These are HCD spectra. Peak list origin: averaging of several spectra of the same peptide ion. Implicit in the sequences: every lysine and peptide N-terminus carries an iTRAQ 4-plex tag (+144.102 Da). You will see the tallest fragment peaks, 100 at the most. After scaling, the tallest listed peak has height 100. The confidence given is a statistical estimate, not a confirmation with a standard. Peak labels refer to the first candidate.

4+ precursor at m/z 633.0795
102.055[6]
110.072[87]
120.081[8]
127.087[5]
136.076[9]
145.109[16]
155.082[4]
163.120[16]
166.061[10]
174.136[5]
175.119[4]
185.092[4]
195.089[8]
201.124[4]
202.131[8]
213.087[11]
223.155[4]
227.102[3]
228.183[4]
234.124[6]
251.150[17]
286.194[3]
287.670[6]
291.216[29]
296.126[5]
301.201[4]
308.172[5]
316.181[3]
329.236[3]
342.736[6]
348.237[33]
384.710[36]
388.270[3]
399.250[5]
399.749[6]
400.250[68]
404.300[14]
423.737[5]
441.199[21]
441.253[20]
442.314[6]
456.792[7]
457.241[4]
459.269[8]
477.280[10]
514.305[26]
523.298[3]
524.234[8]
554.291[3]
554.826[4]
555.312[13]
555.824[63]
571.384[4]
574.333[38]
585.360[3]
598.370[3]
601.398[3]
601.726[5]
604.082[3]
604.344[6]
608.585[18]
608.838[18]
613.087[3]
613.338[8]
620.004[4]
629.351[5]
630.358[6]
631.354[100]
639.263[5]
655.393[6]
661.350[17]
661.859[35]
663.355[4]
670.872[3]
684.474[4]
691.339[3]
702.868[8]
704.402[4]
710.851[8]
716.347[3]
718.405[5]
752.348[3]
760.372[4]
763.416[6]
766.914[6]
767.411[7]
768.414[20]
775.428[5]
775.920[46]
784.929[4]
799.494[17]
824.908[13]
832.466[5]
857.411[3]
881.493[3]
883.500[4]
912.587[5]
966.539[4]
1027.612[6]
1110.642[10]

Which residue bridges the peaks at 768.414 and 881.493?
For a gap of 113.079, the match is leucine or isoleucine (L/I), with residue mass 113.084.

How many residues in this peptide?
The peptide is 19 residues long.

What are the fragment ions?
291.22 → y1 +K
348.24 → y2 +G
477.28 → y3 +E
574.33 → y4 +P
287.67 → y4(2+)
631.35 → y5 +G
316.18 → y5(2+)
768.41 → y6 +H
384.71 → y6(2+)
881.49 → y7 +I
441.25 → y7(2+)
555.31 → y9(2+) +ID
661.35 → y11(2+) +PD
202.13 → b1 +G
571.38 → b3 +PK
286.19 → b3(2+)
342.74 → b4(2+) +L
799.49 → b5 +D
400.25 → b5(2+)
456.79 → b6(2+) +I
1027.61 → b7 +D
514.31 → b7(2+)
710.85 → b10(2+) +T[+79.9663]PD
824.91 → b12(2+) +ID
459.27 → y3-H2O
613.34 → y5-H2O
702.87 → y12-H3PO4(2+)
1110.64 → b8-H3PO4
555.82 → b8-H3PO4(2+)
661.86 → b10-H3PO4(2+)
718.41 → b11-H3PO4(2+)
775.92 → b12-H3PO4(2+)
832.47 → b13-H3PO4(2+)
174.14 → a1
608.59 → parent-H3PO4(4+)
127.09 → internal GP-CO
155.08 → internal GP
185.09 → internal PD-CO
195.09 → internal HG
213.09 → internal PD
223.16 → internal IH-CO
227.10 → internal PE
251.15 → internal IH
308.17 → internal IHG
441.20 → internal PDID
554.29 → internal PDIDI
598.37 → internal PKLD
691.34 → internal PDIDIH
102.06 → imm(E)
110.07 → imm(H)
145.11 → cleaved tag
608.84 → parent-H3PO4(4+) isotope

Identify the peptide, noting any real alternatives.
GPKLDIDT[+79.9663]PDIDIHGPEGK, probability 0.99

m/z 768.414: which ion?
Assignment for m/z 768.414: y6, i.e. the last 6 residues (HGPEGK), charge 1+.

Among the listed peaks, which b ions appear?
b1, b3, b4, b5, b6, b7, b10 and b12.